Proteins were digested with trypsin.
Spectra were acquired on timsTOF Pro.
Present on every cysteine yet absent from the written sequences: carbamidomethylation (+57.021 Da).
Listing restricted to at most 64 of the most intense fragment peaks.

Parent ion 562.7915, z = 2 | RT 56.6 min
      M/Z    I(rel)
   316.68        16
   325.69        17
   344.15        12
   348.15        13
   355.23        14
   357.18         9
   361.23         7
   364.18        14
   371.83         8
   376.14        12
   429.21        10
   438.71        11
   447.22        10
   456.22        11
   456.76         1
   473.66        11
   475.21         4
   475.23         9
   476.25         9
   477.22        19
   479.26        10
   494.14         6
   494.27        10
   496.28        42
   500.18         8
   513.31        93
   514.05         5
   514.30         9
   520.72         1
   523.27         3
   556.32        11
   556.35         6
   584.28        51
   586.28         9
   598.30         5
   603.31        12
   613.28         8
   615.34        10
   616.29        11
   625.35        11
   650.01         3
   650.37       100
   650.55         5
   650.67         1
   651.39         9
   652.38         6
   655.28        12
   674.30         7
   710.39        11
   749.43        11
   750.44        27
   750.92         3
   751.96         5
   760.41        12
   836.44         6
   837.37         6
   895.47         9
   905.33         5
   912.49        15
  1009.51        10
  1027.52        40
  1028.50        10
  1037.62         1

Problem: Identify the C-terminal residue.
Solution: The residue is arginine (R).

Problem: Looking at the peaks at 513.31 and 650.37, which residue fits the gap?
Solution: For a gap of 137.06, the match is histidine (H), with residue mass 137.06.

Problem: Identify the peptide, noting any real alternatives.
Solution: {"PDYVHPQLR": "99%"}

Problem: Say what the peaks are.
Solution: 513.31 = y4+, 650.37 = y5+, 325.69 = y5++, 749.43 = y6+, 912.49 = y7+, 456.76 = y7++, 1027.52 = y8+, 376.14 = b3+, 475.21 = b4+, 837.37 = b7+, 496.28 = y4-NH3+, 895.47 = y7-NH3+, 1009.51 = y8-H2O+, 348.15 = a3+, 447.22 = a4+

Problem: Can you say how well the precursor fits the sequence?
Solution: Against the calculated m/z of 562.7960, the error is -8.0 ppm.

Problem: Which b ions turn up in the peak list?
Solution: b3, b4 and b7.